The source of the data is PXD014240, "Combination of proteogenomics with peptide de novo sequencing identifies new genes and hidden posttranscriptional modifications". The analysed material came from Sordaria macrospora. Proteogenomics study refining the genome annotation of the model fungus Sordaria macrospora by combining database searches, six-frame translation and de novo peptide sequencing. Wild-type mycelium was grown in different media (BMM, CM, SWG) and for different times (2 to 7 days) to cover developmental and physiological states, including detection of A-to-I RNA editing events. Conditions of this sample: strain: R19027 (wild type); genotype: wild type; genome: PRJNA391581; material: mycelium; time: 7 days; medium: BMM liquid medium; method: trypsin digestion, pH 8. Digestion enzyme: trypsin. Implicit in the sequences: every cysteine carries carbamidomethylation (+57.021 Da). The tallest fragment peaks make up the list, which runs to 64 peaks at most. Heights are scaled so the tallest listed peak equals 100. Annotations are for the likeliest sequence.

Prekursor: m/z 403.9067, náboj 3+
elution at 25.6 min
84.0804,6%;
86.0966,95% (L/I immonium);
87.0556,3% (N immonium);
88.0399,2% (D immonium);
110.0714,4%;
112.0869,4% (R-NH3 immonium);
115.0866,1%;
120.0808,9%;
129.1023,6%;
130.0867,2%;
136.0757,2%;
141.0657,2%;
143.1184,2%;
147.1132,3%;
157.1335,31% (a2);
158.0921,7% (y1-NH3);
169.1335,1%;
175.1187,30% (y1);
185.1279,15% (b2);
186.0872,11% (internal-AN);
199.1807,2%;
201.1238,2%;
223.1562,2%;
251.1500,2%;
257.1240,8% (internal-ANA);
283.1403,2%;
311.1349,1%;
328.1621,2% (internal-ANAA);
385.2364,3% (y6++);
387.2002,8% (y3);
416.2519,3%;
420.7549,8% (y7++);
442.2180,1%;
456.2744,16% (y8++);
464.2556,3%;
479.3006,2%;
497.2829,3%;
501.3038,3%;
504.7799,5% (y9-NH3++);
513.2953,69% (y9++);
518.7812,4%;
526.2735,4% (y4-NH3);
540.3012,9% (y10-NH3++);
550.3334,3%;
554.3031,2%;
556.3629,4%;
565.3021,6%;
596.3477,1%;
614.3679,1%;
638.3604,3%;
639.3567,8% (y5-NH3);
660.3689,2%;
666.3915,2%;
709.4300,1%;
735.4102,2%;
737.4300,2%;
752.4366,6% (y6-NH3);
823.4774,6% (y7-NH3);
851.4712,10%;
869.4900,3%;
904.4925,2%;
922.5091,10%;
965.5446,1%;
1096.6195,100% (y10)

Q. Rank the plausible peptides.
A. LANAALLRPDR [very strong]

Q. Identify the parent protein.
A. ubiquitinyl hydrolase 1 (SMACR_08750, A0A8S9A009), residues 667 to 677.